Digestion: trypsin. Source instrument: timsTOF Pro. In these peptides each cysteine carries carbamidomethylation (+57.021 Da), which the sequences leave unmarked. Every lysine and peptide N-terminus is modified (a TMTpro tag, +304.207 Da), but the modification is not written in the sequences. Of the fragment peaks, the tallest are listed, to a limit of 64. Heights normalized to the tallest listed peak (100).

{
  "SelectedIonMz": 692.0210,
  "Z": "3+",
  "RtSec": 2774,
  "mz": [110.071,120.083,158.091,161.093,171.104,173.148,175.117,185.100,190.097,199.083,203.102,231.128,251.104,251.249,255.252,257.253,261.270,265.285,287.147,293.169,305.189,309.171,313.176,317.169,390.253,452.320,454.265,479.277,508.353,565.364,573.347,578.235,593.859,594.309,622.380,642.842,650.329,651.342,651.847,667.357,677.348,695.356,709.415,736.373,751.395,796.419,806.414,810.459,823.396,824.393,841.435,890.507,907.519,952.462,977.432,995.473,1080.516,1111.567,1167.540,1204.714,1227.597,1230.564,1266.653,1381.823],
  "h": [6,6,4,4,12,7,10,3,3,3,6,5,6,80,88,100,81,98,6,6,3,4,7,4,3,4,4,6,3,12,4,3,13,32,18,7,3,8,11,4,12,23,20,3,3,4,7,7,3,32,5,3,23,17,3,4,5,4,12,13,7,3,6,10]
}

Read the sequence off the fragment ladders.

The precursor's neutral mass is 2073.041 Da, given m/z 692.0210 and charge 3+.

Stepping through the y ions from the C-terminus, beginning from water plus a proton (19.018):
y? 565.364: +546.346 = tentatively K(+304.21) + N, order unknown
y? 622.380: +57.016 = G
y? 709.415: +87.035 = S
y? 810.459: +101.044 = T
y? 907.519: +97.060 = P
The whole peptide (MH+) lies 1166.53 above the last y ion, matching unidentified residues

b series | from N-terminus | start H+ (1.007):
b2 479.277: +478.270 = a mass that would fit S + S, after taking off the terminal +304.21
b3 594.309: +115.032 = D
b4 695.356: +101.047 = T
b5 824.393: +129.037 = E
b6 952.462: +128.069 = Q
b7 1080.516: +128.054 = Q
b8 1167.540: +87.024 = S

Putting the steps together: {478.270}DTEQQSPTSG{546.346}. This is not a full sequence.

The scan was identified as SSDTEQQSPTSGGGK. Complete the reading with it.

478.270: [+304.2071]-SS, 478.271 by calculation
546.346: GGK[+304.2071], 546.345 by calculation
Calculated mass 2073.047 Da; observed 2073.041 Da.

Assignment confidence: 99%
Interpreted peaks: 454.265 is y7^2 | 479.277 is b2 | 565.364 is y3 | 594.309 is b3 | 622.380 is y4 | 667.357 is a4 | 677.348 is b4-H2O | 695.356 is b4 | 709.415 is y5 | 810.459 is y6 | 824.393 is b5 | 890.507 is y7-NH3 | 907.519 is y7 | 952.462 is b6 | 1080.516 is b7 | 1167.540 is b8